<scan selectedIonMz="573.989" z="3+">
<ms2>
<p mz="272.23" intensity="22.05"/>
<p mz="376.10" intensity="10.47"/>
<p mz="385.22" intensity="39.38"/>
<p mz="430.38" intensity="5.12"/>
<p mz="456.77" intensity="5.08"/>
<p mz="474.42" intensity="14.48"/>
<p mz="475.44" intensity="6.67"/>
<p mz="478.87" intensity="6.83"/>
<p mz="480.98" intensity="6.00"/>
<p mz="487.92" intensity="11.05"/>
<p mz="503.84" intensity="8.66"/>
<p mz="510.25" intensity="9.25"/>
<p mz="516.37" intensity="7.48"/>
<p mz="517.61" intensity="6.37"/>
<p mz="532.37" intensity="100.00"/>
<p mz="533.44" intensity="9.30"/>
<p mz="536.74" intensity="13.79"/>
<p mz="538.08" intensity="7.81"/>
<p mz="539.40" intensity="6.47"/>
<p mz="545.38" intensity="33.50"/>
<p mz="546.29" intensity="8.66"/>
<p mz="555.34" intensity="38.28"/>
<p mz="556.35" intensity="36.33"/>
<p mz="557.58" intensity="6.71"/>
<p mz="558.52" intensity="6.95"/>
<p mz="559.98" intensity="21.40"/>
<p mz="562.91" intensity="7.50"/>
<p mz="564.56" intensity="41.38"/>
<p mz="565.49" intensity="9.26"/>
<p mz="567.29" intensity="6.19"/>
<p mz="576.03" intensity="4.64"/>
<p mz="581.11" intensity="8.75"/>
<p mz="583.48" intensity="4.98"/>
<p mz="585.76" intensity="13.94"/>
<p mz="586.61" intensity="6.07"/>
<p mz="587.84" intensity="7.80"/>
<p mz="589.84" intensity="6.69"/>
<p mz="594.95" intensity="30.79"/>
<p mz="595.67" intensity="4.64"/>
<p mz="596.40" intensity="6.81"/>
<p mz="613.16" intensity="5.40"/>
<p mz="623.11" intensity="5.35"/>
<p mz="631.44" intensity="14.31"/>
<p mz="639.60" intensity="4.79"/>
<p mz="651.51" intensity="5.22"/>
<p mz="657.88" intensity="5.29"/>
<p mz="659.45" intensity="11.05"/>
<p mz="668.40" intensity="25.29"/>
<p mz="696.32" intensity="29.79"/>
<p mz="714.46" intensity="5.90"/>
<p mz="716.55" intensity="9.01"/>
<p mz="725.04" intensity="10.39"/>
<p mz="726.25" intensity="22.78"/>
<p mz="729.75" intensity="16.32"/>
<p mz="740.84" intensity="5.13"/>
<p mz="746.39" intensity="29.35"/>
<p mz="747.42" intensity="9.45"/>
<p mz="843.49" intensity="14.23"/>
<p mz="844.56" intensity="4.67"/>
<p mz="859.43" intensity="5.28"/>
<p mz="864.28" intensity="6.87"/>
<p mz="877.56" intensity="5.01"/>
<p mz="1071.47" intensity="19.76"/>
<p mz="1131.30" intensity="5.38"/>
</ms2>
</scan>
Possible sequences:
1. EM(+15.99)KPVIFLDVFLPR (confidence 70%)
2. EMKP(+15.99)VIFLDVFLPR (confidence 30%)
Taxon: Homo sapiens
Explained peaks, assuming the first: 272.23 = y(2), 385.22 = y(3), 532.37 = y(4), 631.44 = y(5), 746.39 = y(6), 859.43 = y(7), 430.38 = y(7)++, 503.84 = y(8)++, 714.46 = b(6), 487.92 = b(8)++, 545.38 = b(9)++, 594.95 = b(10)++, 668.40 = b(11)++, 725.04 = b(12)++, 696.32 = b(6)-H2O, 843.49 = b(7)-H2O, 478.87 = b(8)-H2O++, 585.76 = b(10)-H2O++, 659.45 = b(11)-H2O++, 533.44 = y(4) isotope, 747.42 = y(6) isotope, 844.56 = b(7)-H2O isotope

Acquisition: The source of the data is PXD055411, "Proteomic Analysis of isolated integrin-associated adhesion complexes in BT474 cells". The sample is from Homo sapiens. Conditions of this sample: strain: BT474; material: isolated integrin-associated adhesion complexes. The measurements were made on LTQ FT. Fragment tolerance: 0.5 m/z.